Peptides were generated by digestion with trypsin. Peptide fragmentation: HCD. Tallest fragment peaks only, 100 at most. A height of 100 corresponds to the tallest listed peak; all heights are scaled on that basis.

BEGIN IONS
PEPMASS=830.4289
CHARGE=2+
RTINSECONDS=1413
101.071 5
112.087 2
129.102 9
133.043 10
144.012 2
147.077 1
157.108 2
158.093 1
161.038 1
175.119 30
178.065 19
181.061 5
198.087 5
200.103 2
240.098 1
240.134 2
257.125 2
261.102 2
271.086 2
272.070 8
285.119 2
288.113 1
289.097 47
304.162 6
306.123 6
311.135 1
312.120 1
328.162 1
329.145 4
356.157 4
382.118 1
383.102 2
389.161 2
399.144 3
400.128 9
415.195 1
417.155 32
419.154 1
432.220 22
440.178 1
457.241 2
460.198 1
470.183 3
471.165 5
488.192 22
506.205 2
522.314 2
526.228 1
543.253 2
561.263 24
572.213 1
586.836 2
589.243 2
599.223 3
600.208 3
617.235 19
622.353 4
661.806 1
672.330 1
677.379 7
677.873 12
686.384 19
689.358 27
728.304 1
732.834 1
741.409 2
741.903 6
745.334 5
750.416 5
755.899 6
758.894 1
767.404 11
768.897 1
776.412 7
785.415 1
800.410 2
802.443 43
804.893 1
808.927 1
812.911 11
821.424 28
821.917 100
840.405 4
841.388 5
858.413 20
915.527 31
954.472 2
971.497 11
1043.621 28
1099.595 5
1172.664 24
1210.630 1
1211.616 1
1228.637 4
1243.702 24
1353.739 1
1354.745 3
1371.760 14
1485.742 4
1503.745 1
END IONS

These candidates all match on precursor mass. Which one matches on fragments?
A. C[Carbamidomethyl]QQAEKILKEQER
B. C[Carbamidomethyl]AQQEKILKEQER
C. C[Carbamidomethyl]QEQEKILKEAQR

C[Carbamidomethyl]QQAEKILKEQER, candidate A.

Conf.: 99%
What each peak is: immonium Q = 101.07, immonium R-NH3 = 112.09, a_1 = 133.04, y_1-H2O = 157.11, y_1-NH3 = 158.09, y_1 = 175.12, internal QA = 200.10, internal QQ = 257.13, a_2 = 261.10, b_2-H2O = 271.09, b_2-NH3 = 272.07, b_2 = 289.10, y_2 = 304.16, internal QAE-H2O = 311.14, internal QQA = 328.16, internal QAE = 329.15, a_3 = 389.16, b_3-H2O = 399.14, b_3-NH3 = 400.13, y_3-NH3 = 415.20, b_3 = 417.16, y_3 = 432.22, internal QAEK = 457.24, a_4 = 460.20, b_4-H2O = 470.18, b_4-NH3 = 471.17, b_4 = 488.19, y_8²⁺ = 522.31, y_4-H2O = 543.25, y_4 = 561.26, y_9²⁺ = 586.84, a_5 = 589.24, b_5-H2O = 599.22, b_5-NH3 = 600.21, b_5 = 617.24, y_10²⁺ = 622.35, y_5-NH3 = 672.33, y_11-H2O²⁺ = 677.38, y_11-NH3²⁺ = 677.87, y_11²⁺ = 686.38, y_5 = 689.36, b_6-NH3 = 728.30, y_12-H2O²⁺ = 741.41, y_12-NH3²⁺ = 741.90, b_6 = 745.33, y_12²⁺ = 750.42, y_6-NH3 = 785.42, y_6 = 802.44, precursor-H2O²⁺ = 821.42, precursor-NH3²⁺ = 821.92, b_7-H2O = 840.41, b_7-NH3 = 841.39, b_7 = 858.41, y_7 = 915.53, b_8-NH3 = 954.47, b_8 = 971.50, y_8 = 1043.62, b_9 = 1099.60, y_9 = 1172.66, b_10-H2O = 1210.63, b_10-NH3 = 1211.62, b_10 = 1228.64, y_10 = 1243.70, y_11-H2O = 1353.74, y_11-NH3 = 1354.75, y_11 = 1371.76, b_12 = 1485.74